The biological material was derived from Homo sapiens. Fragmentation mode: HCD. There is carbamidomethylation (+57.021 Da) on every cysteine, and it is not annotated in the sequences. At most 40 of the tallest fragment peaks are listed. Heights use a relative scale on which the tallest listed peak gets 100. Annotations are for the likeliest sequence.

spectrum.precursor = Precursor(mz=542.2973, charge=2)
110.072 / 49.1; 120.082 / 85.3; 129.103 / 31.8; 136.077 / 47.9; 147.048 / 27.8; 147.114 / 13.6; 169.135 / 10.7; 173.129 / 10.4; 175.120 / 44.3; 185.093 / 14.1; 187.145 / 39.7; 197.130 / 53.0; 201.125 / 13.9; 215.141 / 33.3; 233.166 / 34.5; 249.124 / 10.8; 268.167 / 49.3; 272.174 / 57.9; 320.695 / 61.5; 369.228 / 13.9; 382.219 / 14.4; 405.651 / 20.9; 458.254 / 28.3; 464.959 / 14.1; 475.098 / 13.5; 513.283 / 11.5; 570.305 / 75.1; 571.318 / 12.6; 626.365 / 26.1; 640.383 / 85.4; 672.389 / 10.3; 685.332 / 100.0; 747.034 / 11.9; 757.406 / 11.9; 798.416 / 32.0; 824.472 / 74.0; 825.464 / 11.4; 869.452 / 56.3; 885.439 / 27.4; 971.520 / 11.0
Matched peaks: y1 +R 175.120 | y2 +P 272.174 | y3 +P 369.228 | y5 +GS 513.283 | y6 +G 570.305 | y7 +D 685.332 | y8 +L 798.416 | y9 +A 869.452 | b2 +LT 215.141 | b6 571.318 | b2-H2O 197.130 | b3-H2O 268.167 | a2 187.145 | internal SP 185.093
Peptide: LTALDGGSPPR
Reliability: secure
PTMs: none; Precursor mass error: +7.4 ppm; Explained intensity: 44%; Backbone bonds with an ion: 8 of 10; Observed mass: 1082.580 Da; Residues whose order the peaks leave open: L1-T2, G7-S8